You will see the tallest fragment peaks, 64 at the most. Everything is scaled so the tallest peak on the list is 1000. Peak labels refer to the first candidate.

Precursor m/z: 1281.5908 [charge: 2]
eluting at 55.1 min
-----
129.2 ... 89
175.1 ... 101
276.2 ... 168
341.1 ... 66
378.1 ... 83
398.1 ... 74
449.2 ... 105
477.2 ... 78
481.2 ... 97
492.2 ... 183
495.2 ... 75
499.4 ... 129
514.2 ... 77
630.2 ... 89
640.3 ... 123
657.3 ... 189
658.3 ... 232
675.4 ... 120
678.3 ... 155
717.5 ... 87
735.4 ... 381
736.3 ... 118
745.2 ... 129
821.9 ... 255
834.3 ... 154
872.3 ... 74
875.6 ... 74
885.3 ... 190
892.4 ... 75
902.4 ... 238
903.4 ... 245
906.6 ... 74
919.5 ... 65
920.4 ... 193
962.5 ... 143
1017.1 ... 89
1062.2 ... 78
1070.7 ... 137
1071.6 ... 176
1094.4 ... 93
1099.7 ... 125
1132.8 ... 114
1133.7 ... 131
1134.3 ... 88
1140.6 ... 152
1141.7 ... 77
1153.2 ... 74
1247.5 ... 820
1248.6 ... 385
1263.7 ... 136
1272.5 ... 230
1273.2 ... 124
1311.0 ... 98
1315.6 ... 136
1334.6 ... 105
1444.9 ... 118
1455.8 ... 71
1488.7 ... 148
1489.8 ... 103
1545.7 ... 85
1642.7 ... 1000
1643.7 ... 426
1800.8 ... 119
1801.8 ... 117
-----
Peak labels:
- y1 +R, 175.1
- y2 +T, 276.2
- y4 +SE, 492.2
- y5 +W, 678.3
- y6 +G, 735.4
- y7 +V, 834.3
- y9 +GA, 962.5
- y12 +PGM, 1247.5
- y13 +S, 1334.6
- y15 +PG, 1488.7
- y16 +G, 1545.7
- y17 +P, 1642.7
- y17^2+, 821.9
- y18^2+ +T, 872.3
- y19 +G, 1800.8
- y24^2+, 1099.7
- b7, 675.4
- b10 +SGT, 920.4
- b15, 1315.6
- y23-H2O^2+, 1062.2
- b7-H2O, 657.3
- b7-NH3, 658.3
- b8-NH3, 745.2
- b10-H2O, 902.4
- b10-NH3, 903.4
- a10, 892.4
- p-H2O^2+, 1272.5
- y6 isotope, 736.3
- y12 isotope, 1248.6
- y15 isotope, 1489.8
- y17 isotope, 1643.7
- y19 isotope, 1801.8
Assignment: YSNGPGVSGTPGPGSPGMGAVGWSETR (confidence 99%)
Formula: C109H164N32O38S; Monoisotopic mass: 2561.1605 Da; Matched intensity: 68%; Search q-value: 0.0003; Observed mass: 2561.167 Da; Stretches of unproven order: Y1-N3, G4-V7, P13-G14, P16-M18, G19-A20, S24-E25

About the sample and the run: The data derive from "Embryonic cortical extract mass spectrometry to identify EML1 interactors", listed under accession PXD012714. Taxonomy: Mus musculus. Conditions of this sample: strain: Swiss; material: embryonic cerebral cortex lysate; time: embryonic day 13.5; extract: Strep-Tactin pull-down, on-bead tryptic digest. Cleavage enzyme: trypsin. Spectra from Orbitrap Fusion, fragmentation method HCD. Fragments were measured at unit resolution, so match them within 0.5 m/z.